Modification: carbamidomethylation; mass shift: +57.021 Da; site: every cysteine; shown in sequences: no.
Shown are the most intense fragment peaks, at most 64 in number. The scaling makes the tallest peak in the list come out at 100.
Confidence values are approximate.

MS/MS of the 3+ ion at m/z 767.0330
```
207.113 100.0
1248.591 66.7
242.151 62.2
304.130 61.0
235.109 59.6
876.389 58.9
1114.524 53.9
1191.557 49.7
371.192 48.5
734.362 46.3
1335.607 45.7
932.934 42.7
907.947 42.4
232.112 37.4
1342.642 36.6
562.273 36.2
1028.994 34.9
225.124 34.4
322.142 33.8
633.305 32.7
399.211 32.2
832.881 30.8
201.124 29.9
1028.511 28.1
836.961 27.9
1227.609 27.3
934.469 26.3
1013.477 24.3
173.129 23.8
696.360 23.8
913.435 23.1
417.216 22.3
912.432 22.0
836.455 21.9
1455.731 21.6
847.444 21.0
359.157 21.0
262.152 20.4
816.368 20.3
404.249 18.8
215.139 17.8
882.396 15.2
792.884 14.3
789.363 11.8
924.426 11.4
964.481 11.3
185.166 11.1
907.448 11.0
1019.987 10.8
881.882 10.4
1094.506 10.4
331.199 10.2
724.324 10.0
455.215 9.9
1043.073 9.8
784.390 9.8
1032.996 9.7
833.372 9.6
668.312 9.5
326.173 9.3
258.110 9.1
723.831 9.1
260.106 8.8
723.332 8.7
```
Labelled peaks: internal-SL-CO at 173.129 | internal-SL at 201.124 | a(2) at 207.113 | internal-LT at 215.139 | b(2) at 235.109 | y(2) at 262.152 | b(3)-H2O at 304.130 | b(3) at 322.142 | y(3) at 399.211 | b(4)-H2O at 417.216 | y(4) at 562.273 | y(5) at 633.305 | y(12)^2 at 668.312 | y(13)-H2O^2 at 723.332 | y(13)-NH3^2 at 723.831 | y(6) at 734.362 | y(14)^2 at 789.363 | y(15)^2 at 832.881 | y(7) at 847.444 | y(16)^2 at 876.389 | y(17)-NH3^2 at 924.426 | y(17)^2 at 932.934 | y(8) at 934.469 | b(9) at 964.481 | y(19)^2 at 1032.996 | y(9) at 1094.506 | y(10) at 1191.557 | y(11) at 1248.591 | y(12) at 1335.607
Putative IDs:
#1 SFSLLSSNQSGPCSLTAYHSR - 99%
Calculated mass: 2298.0699 Da | Error: +3.2 ppm | Explained intensity: 54% | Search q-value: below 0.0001 | From protein: Interferon gamma receptor 1 (Ifngr1, P15261) | Residues: 379-399

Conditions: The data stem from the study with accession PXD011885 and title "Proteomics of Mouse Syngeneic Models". Organism of origin: Mus musculus. Experimental condition: strain: EL4; tumor type: T cell lymphoma; extract: membrane-enriched fraction. Proteolysis was carried out with trypsin. The instrument was Q Exactive, and the fragmentation method was HCD.